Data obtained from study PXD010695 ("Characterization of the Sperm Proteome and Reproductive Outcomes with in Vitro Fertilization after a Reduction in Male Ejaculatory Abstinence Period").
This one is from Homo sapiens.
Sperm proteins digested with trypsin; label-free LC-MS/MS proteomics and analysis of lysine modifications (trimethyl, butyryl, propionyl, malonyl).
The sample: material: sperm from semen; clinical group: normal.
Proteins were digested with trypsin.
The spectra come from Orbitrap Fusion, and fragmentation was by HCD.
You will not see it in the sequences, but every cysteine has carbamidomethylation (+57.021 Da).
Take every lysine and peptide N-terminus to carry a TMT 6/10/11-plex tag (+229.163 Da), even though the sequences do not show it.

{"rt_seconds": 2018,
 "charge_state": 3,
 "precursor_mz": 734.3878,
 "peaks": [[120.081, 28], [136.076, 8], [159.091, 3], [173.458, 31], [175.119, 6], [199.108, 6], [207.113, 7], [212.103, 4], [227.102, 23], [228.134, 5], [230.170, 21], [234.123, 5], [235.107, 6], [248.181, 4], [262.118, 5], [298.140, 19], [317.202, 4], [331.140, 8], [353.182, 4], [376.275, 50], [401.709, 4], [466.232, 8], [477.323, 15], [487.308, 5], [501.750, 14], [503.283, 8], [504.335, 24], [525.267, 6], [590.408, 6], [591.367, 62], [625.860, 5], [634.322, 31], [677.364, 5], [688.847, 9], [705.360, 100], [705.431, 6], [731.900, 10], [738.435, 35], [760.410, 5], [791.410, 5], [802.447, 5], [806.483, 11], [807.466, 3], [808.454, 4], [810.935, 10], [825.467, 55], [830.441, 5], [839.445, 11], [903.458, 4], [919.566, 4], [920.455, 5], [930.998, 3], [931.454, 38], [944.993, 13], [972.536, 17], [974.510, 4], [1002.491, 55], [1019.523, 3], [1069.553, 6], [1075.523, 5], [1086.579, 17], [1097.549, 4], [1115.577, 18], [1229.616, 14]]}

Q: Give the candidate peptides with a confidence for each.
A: SWMAPEALNFSFSQK, 0.99

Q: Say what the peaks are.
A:
| m/z | ion |
|---|---|
| 120.081 | imm. F |
| 159.091 | imm. W |
| 199.108 | internal PE-CO |
| 207.113 | internal FS-CO |
| 227.102 | internal PE |
| 228.134 | internal LN |
| 230.170 | intact tag |
| 234.123 | internal NF-CO |
| 235.107 | internal FS |
| 262.118 | internal NF |
| 298.140 | internal APE |
| 317.202 | b1 |
| 376.275 | y1 |
| 487.308 | y2-NH3 |
| 503.283 | b2 |
| 504.335 | y2 |
| 525.267 | internal PEALN |
| 591.367 | y3 |
| 634.322 | b3 |
| 677.364 | a4 |
| 705.360 | b4 |
| 738.435 | y4 |
| 825.467 | y5 |
| 903.458 | a6 |
| 931.454 | b6 |
| 972.536 | y6 |
| 1002.491 | b7 |
| 1069.553 | y7-NH3 |
| 1086.579 | y7 |
| 1115.577 | b8 |
| 1229.616 | b9 |

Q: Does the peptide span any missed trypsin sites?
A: Missed cleavages: none.

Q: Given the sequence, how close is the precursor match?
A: The theoretical value, m/z 734.3870, yields a relative error of +1.1 ppm.

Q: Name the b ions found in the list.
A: b1, b2, b3, b4, b6, b7, b8 and b9.

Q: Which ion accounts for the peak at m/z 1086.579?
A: For m/z 1086.579, the assignment is y7: the last 7 residues (NFSFSQK), charge 1+.